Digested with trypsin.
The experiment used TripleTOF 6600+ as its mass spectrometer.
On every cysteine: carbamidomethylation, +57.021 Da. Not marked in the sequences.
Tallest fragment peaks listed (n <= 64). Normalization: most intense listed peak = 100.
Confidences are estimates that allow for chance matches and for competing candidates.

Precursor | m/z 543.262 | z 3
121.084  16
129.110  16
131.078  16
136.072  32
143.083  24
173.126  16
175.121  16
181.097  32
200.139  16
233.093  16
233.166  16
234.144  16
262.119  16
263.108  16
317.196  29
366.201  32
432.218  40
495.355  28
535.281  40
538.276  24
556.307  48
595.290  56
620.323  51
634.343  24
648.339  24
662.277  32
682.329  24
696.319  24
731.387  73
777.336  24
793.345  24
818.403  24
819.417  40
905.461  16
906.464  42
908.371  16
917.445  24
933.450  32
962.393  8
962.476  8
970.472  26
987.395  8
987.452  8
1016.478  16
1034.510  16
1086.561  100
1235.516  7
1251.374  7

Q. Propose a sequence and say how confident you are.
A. AADKGLFDNTYDAAR
Assignment confidence: very strong

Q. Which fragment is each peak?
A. 143.083: b_2, 175.121: y_1, 317.196: y_3, 432.218: y_4, 556.307: b_6, 595.290: y_5, 696.319: y_6, 793.345: y_7-NH3, 818.403: b_8, 908.371: y_8-NH3, 1016.478: b_10-NH3

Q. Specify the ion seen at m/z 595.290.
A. Ion: y_5. m/z: 595.290. Corresponds to the last 5 residues (YDAAR), charge 1+.

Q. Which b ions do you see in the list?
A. b2, b6 and b8.